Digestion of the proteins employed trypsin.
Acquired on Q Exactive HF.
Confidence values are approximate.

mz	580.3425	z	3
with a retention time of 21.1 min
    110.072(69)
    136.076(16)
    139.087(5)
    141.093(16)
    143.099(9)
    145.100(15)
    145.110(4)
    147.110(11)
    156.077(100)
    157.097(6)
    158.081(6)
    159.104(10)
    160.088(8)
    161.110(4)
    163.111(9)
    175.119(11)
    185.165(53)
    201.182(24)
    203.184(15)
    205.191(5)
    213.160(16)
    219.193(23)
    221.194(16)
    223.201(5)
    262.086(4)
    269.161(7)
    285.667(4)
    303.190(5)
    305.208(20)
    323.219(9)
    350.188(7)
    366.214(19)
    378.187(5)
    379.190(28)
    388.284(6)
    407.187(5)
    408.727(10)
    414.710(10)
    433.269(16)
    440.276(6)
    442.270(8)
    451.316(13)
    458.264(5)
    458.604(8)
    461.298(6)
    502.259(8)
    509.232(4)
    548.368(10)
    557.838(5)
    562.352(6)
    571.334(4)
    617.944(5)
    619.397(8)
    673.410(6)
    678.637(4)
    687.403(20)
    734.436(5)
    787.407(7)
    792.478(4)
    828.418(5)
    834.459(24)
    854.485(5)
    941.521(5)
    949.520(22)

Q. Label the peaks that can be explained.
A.
156.077 → y1
269.161 → y2
366.214 → y3
433.269 → b1
285.667 → b2 2+
350.188 → b3 2+
828.418 → b4
414.710 → b4 2+
687.403 → b6 2+
792.478 → b8 2+
509.232 → HEEL internal
110.072 → immonium H

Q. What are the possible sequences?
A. [+304.2054]-QHEELK[+304.2054]PLH
Estimated confidence: 0.99